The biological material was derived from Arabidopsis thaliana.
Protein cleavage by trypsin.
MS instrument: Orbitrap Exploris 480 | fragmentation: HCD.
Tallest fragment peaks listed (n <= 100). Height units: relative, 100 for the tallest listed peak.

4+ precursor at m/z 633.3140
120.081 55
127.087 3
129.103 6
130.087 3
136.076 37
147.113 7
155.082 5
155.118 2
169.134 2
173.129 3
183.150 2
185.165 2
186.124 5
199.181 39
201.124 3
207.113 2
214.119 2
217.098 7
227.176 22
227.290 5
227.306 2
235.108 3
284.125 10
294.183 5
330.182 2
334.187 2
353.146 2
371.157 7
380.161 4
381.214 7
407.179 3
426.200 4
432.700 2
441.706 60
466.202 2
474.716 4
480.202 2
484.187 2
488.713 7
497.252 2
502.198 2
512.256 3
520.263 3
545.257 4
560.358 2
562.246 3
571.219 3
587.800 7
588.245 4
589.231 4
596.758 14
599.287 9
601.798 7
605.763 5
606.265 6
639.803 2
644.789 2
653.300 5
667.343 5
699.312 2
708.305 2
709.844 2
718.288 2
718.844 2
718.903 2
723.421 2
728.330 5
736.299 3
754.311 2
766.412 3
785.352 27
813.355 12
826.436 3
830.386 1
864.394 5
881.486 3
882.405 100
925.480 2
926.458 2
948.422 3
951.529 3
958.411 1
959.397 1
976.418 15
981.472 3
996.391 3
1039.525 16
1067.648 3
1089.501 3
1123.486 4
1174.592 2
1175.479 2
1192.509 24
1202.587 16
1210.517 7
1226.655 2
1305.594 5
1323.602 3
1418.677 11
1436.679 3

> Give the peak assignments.
147.113  y1
294.183  y2
381.214  y3
512.256  y4
599.287  y5
728.330  y6
785.352  y7
882.405  y8
441.706  y8²⁺
981.472  y9
227.176  b2
560.358  b5
723.421  b6
925.480  b8
1039.525  b9
520.263  b9²⁺
1202.587  b10
601.798  b10²⁺
1436.679  b12
718.844  b12²⁺
129.103  y1-H2O
130.087  y1-NH3
864.394  y8-H2O
432.700  y8-H2O²⁺
1418.677  b12-H2O
709.844  b12-H2O²⁺
199.181  a2
1174.592  a10
127.087  internal-PG-CO
155.082  internal-PG
173.129  internal-SL-CO
201.124  internal-SL
207.113  internal-FS-CO
217.098  internal-FS-H2O
235.108  internal-FS
284.125  internal-PGE
334.187  internal-PVH
371.157  internal-PGES
497.252  internal-PVHY
502.198  internal-PGESM
589.231  internal-PGESMS
699.312  internal-PVHYSD
120.081  imm(F)
136.076  imm(Y)

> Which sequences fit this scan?
ILPVHYSDNYFSLVPGESMSFK
Confidence in the match: confident, 99%

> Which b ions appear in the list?
b2, b5, b6, b8, b9, b10 and b12.